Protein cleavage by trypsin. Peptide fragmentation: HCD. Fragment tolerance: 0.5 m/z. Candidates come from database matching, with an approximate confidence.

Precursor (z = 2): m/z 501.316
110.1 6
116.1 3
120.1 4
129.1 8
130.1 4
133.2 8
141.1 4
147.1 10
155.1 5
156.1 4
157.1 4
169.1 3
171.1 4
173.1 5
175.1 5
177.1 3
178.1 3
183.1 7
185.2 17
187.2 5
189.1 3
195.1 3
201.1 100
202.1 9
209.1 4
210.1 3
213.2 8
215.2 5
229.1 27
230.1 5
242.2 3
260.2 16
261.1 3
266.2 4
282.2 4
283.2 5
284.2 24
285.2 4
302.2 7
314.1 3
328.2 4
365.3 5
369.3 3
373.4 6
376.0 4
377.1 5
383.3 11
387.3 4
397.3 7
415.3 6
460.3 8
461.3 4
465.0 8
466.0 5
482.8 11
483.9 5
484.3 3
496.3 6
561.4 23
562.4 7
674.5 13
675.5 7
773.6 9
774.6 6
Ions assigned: 147.1 = y1 | 260.2 = y2 | 373.4 = y3 | 460.3 = y4 | 561.4 = y5 | 674.5 = y6 | 773.6 = y7 | 229.1 = b2 | 328.2 = b3 | 129.1 = y1-H2O | 201.1 = a2 | 562.4 = y5 M+1 | 675.5 = y6 M+1 | 774.6 = y7 M+1
Matches:
1. DLVITSILK	99%
Formula: C46H84N10O14
Monoisotopic mass: 1000.6168 Da
Share of listed intensity explained: 47%
Bonds covered: 7 of 8
Observed mass: 1000.617 Da
Residues the ladder does not order: D1-L2